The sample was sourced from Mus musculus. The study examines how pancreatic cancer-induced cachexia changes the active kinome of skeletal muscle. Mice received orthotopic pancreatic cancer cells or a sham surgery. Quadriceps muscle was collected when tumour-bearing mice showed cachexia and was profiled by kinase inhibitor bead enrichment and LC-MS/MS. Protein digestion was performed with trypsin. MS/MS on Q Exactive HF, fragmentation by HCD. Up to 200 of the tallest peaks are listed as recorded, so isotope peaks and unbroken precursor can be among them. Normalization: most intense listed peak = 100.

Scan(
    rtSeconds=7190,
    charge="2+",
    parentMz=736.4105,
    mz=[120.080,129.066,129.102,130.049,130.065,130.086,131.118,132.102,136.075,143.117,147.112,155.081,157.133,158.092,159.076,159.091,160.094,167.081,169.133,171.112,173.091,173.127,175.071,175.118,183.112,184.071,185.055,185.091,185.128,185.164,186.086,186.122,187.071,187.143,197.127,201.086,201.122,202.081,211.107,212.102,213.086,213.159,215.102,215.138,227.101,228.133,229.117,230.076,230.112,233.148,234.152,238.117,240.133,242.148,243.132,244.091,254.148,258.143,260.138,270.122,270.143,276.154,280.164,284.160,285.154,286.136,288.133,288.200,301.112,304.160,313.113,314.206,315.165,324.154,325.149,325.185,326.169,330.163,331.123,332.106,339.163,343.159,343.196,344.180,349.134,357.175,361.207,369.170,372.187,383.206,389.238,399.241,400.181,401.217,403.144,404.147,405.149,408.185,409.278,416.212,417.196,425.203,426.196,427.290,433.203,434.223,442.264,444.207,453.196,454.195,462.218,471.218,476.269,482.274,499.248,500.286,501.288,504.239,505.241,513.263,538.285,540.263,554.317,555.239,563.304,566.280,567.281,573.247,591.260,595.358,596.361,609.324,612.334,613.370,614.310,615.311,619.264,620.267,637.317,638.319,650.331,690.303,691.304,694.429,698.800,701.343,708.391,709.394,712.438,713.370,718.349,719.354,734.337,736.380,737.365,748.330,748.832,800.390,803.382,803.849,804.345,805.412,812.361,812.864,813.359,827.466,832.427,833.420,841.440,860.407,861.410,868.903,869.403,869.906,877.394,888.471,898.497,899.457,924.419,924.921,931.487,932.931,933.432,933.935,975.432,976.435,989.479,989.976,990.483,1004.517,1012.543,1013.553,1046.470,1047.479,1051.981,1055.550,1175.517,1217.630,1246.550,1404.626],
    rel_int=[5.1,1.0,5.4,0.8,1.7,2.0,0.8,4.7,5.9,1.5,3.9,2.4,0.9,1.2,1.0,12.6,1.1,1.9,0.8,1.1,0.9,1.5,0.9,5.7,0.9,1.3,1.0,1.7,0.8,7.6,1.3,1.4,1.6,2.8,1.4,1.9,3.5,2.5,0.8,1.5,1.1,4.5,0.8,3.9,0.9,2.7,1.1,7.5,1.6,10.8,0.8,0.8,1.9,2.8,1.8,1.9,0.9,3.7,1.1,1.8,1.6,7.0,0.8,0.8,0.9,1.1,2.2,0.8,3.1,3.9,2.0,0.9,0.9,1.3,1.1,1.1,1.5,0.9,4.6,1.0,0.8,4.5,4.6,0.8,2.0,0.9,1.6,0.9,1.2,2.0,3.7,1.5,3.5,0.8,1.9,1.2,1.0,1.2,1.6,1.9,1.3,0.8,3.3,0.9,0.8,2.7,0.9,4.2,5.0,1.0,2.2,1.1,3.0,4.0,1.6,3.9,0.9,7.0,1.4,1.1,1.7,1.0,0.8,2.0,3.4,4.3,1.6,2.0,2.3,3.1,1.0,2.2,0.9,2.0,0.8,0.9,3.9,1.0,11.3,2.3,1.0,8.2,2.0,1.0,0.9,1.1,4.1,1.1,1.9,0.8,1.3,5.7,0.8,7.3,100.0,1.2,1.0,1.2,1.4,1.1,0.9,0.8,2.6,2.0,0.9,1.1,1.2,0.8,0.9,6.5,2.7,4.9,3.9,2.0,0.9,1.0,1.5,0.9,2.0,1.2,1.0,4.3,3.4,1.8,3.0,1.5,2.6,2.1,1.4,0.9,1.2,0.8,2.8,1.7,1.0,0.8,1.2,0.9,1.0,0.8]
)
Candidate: LVWTLVDANVQTL (confidence 0.99)
Formula: C68H110N16O20 | Bond coverage: 11 of 12 | Measured neutral mass: 1470.806 Da | Order taken from the database: L1-V2
Identified fragments: 132.102 [y1], 159.091 [imm(W)], 160.094 [imm(W) isotope], 185.164 [a2], 213.159 [b2], 215.138 [y2-H2O], 233.148 [y2], 234.152 [y2 isotope], 285.154 [int(ANV)], 301.112 [int(DAN)], 314.206 [int(TLV)], 343.196 [y3-H2O], 344.180 [y3-NH3], 361.207 [y3], 383.206 [int(WTL-H2O)], 399.241 [b3], 400.181 [int(VDAN)], 401.217 [int(WTL)], 442.264 [y4-H2O], 482.274 [b4-H2O], 500.286 [b4], 501.288 [b4 isotope], 595.358 [b5-H2O], 596.361 [b5-H2O isotope], 613.370 [b5], 694.429 [b6-H2O], 712.438 [b6], 827.466 [b7], 841.440 [y8-H2O], 898.497 [b8], 1012.543 [b9], 1013.553 [b9 isotope]